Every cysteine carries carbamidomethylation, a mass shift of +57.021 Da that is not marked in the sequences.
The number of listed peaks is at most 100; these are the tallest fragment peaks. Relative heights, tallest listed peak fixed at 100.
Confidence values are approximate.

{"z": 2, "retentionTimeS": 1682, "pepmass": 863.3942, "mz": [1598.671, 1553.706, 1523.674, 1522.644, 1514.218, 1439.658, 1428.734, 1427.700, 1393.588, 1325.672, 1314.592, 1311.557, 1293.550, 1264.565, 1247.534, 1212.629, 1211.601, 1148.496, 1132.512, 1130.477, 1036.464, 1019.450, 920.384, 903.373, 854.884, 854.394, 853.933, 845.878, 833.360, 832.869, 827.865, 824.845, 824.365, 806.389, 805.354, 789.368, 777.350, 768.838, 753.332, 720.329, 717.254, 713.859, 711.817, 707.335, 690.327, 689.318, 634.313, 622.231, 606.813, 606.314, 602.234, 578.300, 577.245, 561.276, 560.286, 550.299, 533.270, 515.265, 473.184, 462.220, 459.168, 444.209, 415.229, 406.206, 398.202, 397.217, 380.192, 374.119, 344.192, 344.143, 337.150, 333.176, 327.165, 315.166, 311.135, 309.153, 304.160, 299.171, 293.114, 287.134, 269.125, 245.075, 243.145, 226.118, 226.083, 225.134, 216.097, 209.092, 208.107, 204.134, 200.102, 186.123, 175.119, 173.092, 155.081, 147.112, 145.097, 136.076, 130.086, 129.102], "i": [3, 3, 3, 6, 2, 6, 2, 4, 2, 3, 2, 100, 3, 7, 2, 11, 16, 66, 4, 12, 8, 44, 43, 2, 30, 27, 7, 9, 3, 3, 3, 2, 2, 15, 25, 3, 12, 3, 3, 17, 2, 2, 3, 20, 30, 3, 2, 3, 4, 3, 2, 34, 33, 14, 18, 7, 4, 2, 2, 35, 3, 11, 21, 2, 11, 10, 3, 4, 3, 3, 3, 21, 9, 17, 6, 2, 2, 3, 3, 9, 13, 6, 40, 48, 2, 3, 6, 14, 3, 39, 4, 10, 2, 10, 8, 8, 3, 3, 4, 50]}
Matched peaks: 147.112 (y1); 204.134 (y2); 333.176 (y3); 462.220 (y4); 577.245 (y5); 690.327 (y6); 805.354 (y7); 920.384 (y8); 1019.450 (y9); 1148.496 (y10); 1311.557 (y11); 1439.658 (y12); 720.329 (y12++); 1553.706 (y13); 777.350 (y13++); 827.865 (y14++); 173.092 (b2); 287.134 (b3); 415.229 (b4); 707.335 (b6); 1036.464 (b9); 1264.565 (b11); 1522.644 (b13); 129.102 (y1-H2O); 130.086 (y1-NH3); 186.123 (y2-H2O); 315.166 (y3-H2O); 444.209 (y4-H2O); 1130.477 (y10-H2O); 1293.550 (y11-H2O); 711.817 (y12-NH3++); 768.838 (y13-NH3++); 155.081 (b2-H2O); 269.125 (b3-H2O); 397.217 (b4-H2O); 398.202 (b4-NH3); 560.286 (b5-H2O); 689.318 (b6-H2O); 789.368 (b7-NH3); 1132.512 (b10-NH3); 1247.534 (b11-NH3); 145.097 (a2); 854.394 (p-H2O++); 854.884 (p-NH3++); 216.097 (TN internal); 243.145 (NK internal); 245.075 (DE internal); 293.114 (YE internal); 344.143 (EVD internal); 344.192 (TNK internal); 374.119 (DEE internal); 406.206 (NKY internal); 459.168 (EVDD internal); 473.184 (DIDE internal); 136.076 (Imm-Y)
Proposed sequence: ATNKYEVDDIDEEGK (firm, 99%)
PTMs: none
Cleavages seen: 14 of 14
Taxon: Homo sapiens
Order not shown by the fragments: none

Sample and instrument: The material is from Homo sapiens. Fragmentation = HCD.